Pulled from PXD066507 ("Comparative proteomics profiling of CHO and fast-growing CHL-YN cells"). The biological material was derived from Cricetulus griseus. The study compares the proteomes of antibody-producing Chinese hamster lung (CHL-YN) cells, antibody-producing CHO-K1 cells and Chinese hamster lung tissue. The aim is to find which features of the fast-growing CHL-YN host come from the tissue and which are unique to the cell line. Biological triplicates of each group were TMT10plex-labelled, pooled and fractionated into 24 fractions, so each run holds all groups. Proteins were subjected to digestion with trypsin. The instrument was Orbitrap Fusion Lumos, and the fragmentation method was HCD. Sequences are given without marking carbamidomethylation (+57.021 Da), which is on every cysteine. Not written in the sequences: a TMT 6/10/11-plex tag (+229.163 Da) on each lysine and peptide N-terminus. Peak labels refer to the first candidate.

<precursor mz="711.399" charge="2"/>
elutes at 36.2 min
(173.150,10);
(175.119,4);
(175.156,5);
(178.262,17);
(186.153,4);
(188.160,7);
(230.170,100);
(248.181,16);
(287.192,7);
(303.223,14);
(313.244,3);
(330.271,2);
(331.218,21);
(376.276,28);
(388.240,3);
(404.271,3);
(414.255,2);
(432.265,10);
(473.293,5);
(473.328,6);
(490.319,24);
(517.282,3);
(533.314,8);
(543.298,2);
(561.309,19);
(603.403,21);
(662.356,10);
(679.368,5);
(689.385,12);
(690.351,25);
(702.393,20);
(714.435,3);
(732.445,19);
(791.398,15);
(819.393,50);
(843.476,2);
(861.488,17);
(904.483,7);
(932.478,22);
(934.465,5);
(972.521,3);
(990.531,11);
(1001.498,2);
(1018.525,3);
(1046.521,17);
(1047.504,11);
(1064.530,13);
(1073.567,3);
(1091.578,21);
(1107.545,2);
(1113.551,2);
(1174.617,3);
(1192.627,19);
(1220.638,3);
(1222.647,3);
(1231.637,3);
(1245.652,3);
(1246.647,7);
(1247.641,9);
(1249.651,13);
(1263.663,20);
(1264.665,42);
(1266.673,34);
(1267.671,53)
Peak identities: 376.28 is y(1), 490.32 is y(2), 603.40 is y(3), 732.45 is y(4), 861.49 is y(5), 990.53 is y(6), 1091.58 is y(7), 331.22 is b(1), 432.27 is b(2), 561.31 is b(3), 690.35 is b(4), 819.39 is b(5), 932.48 is b(6), 1046.52 is b(7), 473.29 is y(2)-NH3, 714.44 is y(4)-H2O, 843.48 is y(5)-H2O, 972.52 is y(6)-H2O, 1073.57 is y(7)-H2O, 414.26 is b(2)-H2O, 543.30 is b(3)-H2O, 303.22 is a(1), 404.27 is a(2), 533.31 is a(3), 662.36 is a(4), 791.40 is a(5), 904.48 is a(6), 1018.53 is a(7), 702.39 is precursor-H2O++, 230.17 is intact tag
Best match: TTEEELNK (confidence 0.99)
Mods: only the fixed ones | Chemical formula: C55[13C]8H106N12[15N]2O22 | Intensity explained: 59% | From protein: Vacuolar protein sorting-associated protein 8 homolog (Vps8, A0A9J7GX49) | Location: 18-25